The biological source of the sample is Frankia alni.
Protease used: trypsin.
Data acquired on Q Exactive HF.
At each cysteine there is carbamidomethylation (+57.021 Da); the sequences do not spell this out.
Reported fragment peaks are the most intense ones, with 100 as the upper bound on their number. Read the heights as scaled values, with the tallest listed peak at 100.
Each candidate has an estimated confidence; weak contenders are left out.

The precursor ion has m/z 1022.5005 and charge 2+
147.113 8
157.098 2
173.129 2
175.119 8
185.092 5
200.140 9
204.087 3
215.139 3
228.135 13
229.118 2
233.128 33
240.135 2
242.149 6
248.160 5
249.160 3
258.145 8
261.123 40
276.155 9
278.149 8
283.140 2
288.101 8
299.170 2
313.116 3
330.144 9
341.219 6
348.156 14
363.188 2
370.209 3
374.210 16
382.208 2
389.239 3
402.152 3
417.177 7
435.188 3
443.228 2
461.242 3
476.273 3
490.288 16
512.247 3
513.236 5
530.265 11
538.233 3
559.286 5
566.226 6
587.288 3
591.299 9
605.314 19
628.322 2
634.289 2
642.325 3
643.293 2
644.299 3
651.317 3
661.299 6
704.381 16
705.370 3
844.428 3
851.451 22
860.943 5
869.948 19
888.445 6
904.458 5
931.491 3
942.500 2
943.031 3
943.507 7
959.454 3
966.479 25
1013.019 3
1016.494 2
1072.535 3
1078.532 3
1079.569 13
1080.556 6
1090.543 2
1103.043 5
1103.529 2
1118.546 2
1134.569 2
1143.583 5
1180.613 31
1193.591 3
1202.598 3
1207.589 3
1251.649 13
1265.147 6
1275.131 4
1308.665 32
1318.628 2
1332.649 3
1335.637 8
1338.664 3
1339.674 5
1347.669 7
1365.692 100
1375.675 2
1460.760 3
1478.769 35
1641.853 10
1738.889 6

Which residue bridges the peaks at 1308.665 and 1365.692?
It works out to 57.027, which fits glycine (G) (residue mass 57.021).

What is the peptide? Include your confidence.
MSSPYLGGATIDFVDTIEK (confident, 99%)

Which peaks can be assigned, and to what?
y1 147.113
internal-SP-CO 157.098
internal-SP 185.092
internal-TI 215.139
internal-LGG 228.135
internal-ID 229.118
internal-PY-CO 233.128
y2-H2O 258.145
internal-PY 261.123
y2 276.155
b3-H2O 288.101
internal-LGGA 299.170
internal-SPY-H2O 330.144
internal-SPY 348.156
internal-PYL 374.210
y3 389.239
internal-SSPY 435.188
internal-SPYL 461.242
y4 490.288
a5 538.233
internal-PYLGGA 559.286
b5 566.226
y5 605.314
b6-H2O 661.299
y6 704.381
y7 851.451
y16-H2O++ 860.943
y16++ 869.948
y17-H2O++ 904.458
y8 966.479
b11 1078.532
y9 1079.569
y10 1180.613
y11 1251.649
y12 1308.665
y13-H2O 1347.669
y13 1365.692
y14-H2O 1460.760
y14 1478.769
y15 1641.853
y16 1738.889

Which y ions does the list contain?
y1, y2, y3, y4, y5, y6, y7, y8, y9, y10, y11, y12, y13, y14, y15 and y16.